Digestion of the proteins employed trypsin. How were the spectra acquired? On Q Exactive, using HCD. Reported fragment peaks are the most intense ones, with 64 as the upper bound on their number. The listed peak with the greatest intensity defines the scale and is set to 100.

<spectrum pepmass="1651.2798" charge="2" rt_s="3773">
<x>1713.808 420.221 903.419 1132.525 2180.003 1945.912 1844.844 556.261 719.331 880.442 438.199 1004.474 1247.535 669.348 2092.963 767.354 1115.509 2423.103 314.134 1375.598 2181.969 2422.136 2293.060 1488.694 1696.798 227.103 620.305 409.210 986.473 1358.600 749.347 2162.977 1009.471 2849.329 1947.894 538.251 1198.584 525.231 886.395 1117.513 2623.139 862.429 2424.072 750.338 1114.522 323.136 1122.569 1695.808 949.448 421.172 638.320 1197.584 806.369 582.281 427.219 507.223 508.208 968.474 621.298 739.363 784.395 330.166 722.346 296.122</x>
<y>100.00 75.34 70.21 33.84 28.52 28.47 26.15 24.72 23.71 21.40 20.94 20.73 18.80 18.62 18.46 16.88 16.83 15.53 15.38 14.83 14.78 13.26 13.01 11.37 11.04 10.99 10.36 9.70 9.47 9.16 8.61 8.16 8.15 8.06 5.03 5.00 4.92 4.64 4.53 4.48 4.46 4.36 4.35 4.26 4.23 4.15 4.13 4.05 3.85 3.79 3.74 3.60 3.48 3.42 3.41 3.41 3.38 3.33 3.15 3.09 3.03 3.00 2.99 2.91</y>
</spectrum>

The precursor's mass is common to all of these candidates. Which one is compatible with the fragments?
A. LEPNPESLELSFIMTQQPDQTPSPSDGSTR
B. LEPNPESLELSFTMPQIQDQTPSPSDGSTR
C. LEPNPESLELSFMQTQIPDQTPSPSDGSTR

(B)
b and y ions matched: 16 for A, 20 for B and 17 for C.

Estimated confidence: good
Also possible: LEPNPSELELSFTMPQIQDQTPSPSDGSTR, speculative
Assigned peaks (best match): 420.221 y4, 719.331 y7, 806.369 y8, 903.419 y9, 1004.474 y10, 1132.525 y11, 1247.535 y12, 1375.598 y13, 1488.694 y14, 1713.808 y16, 1844.844 y17, 1945.912 y18, 2092.963 y19, 2180.003 y20, 2293.060 y21, 2422.136 y22, 767.354 b7, 880.442 b8, 1009.471 b9, 1122.569 b10, 886.395 y9-NH3, 986.473 y10-H2O, 1114.522 y11-H2O, 1115.509 y11-NH3, 1358.600 y13-NH3, 1695.808 y16-H2O, 1696.798 y16-NH3, 2162.977 y20-NH3, 749.347 b7-H2O, 750.338 b7-NH3, 862.429 b8-H2O, 739.363 a7, 227.103 EP internal, 296.122 PES-H2O internal, 314.134 PES internal, 330.166 ESL internal, 427.219 PESL internal, 438.199 EPNP internal, 525.231 PNPES internal, 556.261 PESLE internal, 638.320 PNPESL internal, 669.348 PESLEL internal